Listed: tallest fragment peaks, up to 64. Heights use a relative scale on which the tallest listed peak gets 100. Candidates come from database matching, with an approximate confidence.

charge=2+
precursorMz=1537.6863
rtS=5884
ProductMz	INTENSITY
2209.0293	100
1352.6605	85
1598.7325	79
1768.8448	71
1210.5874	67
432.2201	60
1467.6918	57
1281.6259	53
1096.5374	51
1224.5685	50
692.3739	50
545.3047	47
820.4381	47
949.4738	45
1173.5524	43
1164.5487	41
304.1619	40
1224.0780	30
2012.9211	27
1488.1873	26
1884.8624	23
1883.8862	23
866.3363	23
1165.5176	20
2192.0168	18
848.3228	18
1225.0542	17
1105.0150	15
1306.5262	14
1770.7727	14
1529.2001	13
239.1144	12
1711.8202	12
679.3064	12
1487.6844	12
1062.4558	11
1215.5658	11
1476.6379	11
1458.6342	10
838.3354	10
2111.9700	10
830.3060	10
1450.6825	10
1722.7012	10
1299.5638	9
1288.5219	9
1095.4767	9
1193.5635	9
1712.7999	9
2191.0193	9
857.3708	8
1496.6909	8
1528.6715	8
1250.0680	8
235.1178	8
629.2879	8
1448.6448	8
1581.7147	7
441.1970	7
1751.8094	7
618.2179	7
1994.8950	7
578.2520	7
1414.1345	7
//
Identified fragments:
  304.1619 y2
  432.2201 y3
  545.3047 y4
  692.3739 y5
  820.4381 y6
  949.4738 y7
  1096.5374 y8
  1210.5874 y9
  1281.6259 y10
  1352.6605 y11
  1467.6918 y12
  1598.7325 y13
  1711.8202 y14
  1768.8448 y15
  1883.8862 y16
  2012.9211 y17
  2111.9700 y18
  2209.0293 y19
  1105.0150 y19(2+)
  1173.5524 y20(2+)
  1224.0780 y21(2+)
  1299.5638 y22(2+)
  866.3363 b7
  1062.4558 b9
  1306.5262 b11
  1476.6379 b13
  1722.7012 b15
  1193.5635 y9-NH3
  1581.7147 y13-NH3
  1751.8094 y15-NH3
  1994.8950 y17-H2O
  2191.0193 y19-H2O
  2192.0168 y19-NH3
  1164.5487 y20-H2O(2+)
  1215.5658 y21-NH3(2+)
  848.3228 b7-H2O
  1288.5219 b11-H2O
  1458.6342 b13-H2O
  1448.6448 a13
  1528.6715 p-H2O(2+)
  235.1178 int HP
  239.1144 int TH
  441.1970 int PVED
ID: FTLDC[+47.9847]THPVEDGIMDAANFEQFLQER, 0.85
Modifications: trioxidation on C5 | Chemical formula: C132H196N34O47S2 | Cleavages seen: 21 of 25 | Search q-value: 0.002 | From protein: Large ribosomal subunit protein eL22 (RPL22, P35268) | Residues: 21-46 | Stretches of unproven order: F1-D4, E25-R26

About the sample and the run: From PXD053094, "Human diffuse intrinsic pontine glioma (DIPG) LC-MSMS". The biological source of the sample is Homo sapiens. Conditions of this sample: material: anti-Flag immunoprecipitate from whole-cell lysate; extract: Flag affinity pull-down, SDS-PAGE gel bands. Enzymatic digestion was performed using trypsin. Measured on Q Exactive HF (HCD).